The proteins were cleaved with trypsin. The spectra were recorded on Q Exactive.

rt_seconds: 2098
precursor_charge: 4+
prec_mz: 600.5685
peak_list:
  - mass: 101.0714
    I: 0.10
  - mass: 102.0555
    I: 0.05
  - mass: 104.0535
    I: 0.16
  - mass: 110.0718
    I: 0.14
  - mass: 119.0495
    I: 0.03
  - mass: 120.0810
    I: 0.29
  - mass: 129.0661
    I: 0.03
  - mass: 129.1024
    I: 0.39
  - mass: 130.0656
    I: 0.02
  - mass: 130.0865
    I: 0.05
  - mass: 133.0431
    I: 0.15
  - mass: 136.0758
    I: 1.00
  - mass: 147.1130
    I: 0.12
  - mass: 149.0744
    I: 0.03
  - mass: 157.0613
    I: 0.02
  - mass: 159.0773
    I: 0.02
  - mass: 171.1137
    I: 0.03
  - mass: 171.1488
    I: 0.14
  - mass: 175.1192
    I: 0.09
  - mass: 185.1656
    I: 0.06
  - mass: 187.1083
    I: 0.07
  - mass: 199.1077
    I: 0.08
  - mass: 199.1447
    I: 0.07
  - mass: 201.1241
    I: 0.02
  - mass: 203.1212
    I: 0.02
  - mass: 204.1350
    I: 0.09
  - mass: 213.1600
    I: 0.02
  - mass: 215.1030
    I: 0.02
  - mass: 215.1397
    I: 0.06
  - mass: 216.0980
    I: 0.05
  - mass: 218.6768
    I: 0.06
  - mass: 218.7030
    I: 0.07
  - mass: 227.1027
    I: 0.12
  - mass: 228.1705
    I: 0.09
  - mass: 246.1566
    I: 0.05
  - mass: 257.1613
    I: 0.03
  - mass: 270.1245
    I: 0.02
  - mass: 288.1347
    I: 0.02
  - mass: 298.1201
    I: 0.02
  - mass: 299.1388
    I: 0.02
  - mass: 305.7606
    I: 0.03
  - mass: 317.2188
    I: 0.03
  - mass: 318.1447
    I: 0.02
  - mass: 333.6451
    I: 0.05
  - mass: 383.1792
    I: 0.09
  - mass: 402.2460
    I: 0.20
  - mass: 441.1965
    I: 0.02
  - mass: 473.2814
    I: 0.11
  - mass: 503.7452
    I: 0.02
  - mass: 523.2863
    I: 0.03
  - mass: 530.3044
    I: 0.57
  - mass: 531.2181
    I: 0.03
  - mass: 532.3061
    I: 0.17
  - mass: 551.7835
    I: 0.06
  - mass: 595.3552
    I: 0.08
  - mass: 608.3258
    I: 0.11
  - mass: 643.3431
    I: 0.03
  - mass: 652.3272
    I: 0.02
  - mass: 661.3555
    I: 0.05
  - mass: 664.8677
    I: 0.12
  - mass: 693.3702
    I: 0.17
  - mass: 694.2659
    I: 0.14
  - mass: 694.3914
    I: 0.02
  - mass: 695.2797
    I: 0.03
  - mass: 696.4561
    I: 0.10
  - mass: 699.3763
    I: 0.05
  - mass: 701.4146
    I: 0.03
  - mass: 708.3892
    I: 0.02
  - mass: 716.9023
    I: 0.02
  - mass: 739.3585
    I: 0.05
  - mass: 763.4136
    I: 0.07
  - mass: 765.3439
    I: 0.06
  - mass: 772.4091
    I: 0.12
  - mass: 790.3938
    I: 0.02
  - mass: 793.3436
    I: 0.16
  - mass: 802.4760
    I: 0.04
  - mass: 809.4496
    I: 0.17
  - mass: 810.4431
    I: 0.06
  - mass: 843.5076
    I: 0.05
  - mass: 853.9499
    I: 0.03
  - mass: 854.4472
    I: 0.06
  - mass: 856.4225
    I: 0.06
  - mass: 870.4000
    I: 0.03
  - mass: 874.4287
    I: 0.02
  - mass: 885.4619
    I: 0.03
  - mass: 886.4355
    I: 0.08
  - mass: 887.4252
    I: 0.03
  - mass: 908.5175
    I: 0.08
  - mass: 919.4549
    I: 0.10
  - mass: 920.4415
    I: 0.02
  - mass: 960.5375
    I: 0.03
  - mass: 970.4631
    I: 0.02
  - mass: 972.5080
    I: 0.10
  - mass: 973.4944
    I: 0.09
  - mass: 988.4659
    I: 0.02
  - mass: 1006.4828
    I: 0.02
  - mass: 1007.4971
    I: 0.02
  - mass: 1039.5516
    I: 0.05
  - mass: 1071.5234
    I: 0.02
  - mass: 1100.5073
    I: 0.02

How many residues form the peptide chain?
Residue count: 22.

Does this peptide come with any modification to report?
No, there is none to report.

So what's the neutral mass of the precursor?
First m/z − 1.00728, then × 4: 2398.245 Da.

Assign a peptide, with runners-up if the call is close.
TPEPRPSLSHLLSQYYGAGVAR
Probability correct: 99%

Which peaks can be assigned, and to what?
101.07 is imm(Q), 102.06 is imm(E), 110.07 is imm(H), 136.08 is imm(Y), 171.11 is a2, 175.12 is y1, 199.11 is b2, 246.16 is y2, 402.25 is y4, 473.28 is y5, 530.30 is y6, 551.78 is b10++, 608.33 is b11++, 664.87 is b12++, 693.37 is y7, 699.38 is b13-H2O++, 708.39 is b13++, 763.41 is b14-H2O++, 772.41 is b14++, 853.95 is b15++, 854.45 is b15++ isotope, 856.42 is y8, 1071.52 is y10

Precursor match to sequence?
Taking 600.5671 as the calculated m/z, the error equals +2.3 ppm.

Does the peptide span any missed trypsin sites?
None.